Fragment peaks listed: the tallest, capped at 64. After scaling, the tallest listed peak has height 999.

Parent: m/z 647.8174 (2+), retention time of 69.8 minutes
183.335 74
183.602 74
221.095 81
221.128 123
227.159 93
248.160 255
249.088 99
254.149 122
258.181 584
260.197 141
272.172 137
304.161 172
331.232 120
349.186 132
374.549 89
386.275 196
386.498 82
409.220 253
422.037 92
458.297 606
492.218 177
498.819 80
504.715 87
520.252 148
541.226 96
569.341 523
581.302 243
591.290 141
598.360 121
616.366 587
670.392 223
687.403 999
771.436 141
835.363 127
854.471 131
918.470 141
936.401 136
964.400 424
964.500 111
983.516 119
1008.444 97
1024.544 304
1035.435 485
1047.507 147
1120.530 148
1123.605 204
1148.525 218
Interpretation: DVDRDYAEALK 0.90
Mods: none; Chemical formula: C55H87N15O21; Error: +0.1 ppm; Explained intensity: 21%; Backbone bonds with an ion: 4 of 10; Protein match: Sel1 repeat family protein (CT0958, Q8KDT6); Residues the ladder does not order: D1-A7
What each peak is:
  260.197 y2
  331.232 y3
  581.302 y10-H2O^2+
  835.363 b7
  936.401 a8
  964.400 b8
  1035.435 b9
  1120.530 a10
  1148.525 b10

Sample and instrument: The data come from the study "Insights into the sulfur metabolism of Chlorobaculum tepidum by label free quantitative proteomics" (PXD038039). The sample was sourced from Chlorobaculum tepidum TLS. Experimental condition: material: whole cell lysate; time: 40 hours post incubation. Proteolysis: trypsin. The experiment used HCD for fragmentation.